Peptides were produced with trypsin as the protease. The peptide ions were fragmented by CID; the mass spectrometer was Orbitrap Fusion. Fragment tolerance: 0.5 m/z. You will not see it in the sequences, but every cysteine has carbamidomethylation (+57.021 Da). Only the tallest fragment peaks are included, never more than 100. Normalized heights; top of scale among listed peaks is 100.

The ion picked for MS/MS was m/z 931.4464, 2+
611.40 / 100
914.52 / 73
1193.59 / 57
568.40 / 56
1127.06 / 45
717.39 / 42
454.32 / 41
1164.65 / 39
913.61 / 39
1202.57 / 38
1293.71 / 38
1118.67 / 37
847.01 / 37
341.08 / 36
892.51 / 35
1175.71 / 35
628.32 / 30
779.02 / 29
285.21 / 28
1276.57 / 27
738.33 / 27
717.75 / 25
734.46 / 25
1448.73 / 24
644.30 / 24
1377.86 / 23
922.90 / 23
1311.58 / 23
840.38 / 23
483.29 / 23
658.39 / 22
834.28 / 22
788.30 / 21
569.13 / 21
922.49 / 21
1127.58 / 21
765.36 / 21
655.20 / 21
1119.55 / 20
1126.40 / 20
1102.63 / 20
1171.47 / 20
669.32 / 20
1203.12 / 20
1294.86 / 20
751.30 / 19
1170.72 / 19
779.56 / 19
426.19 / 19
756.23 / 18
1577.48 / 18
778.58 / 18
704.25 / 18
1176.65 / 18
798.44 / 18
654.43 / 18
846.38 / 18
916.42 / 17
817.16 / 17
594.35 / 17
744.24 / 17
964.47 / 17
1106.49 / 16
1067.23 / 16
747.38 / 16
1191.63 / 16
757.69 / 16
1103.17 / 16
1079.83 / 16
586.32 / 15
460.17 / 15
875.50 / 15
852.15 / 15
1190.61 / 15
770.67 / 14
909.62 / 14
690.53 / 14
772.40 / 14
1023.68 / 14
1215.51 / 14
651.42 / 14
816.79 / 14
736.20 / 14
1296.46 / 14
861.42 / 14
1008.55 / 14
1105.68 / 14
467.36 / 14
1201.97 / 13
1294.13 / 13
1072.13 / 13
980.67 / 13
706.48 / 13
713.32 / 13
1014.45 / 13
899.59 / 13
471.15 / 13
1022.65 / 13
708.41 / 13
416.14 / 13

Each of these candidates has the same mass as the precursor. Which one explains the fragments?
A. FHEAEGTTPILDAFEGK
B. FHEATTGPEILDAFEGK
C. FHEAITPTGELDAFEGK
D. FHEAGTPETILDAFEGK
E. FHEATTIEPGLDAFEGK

B, sequence FHEATTGPEILDAFEGK.

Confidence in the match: 0.99
Peak identities: 568.40: b5-H2O | 1293.71: b12-H2O | 1118.67: y10 | 892.51: y8 | 1175.71: y11 | 285.21: b2 | 1276.57: y12 | 1448.73: y14 | 1377.86: y13 | 1311.58: b12 | 922.49: prec-H2O 2+ | 1119.55: y10 13C | 669.32: b6-H2O | 779.56: y7 | 1176.65: y11 13C | 744.24: b7 | 586.32: b5 | 875.50: y8-NH3 | 467.36: b4-H2O